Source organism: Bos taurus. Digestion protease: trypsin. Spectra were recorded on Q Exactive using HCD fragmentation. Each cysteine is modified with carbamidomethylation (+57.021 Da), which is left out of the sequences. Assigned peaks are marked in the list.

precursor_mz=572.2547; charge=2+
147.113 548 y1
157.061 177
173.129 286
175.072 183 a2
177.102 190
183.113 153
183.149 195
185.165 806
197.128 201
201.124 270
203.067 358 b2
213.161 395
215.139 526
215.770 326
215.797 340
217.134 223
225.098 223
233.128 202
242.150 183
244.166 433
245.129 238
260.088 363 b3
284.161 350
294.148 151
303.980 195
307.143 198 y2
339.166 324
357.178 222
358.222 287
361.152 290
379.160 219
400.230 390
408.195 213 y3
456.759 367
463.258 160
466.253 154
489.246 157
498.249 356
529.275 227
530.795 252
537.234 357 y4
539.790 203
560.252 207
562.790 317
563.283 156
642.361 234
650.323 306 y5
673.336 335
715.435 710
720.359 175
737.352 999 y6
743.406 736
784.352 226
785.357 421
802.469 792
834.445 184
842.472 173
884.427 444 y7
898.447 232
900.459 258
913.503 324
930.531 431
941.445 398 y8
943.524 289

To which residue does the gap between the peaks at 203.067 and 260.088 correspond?
For a gap of 57.021, the match is glycine (G), with residue mass 57.021.

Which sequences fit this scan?
SDGFSIETCK (0.99)

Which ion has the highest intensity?
What appears at m/z 737.352 is y6, namely the last 6 residues (SIETCK), charge 1+.

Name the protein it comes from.
Calpain-2 catalytic subunit (CAPN2, Q27971), residues 569 to 578.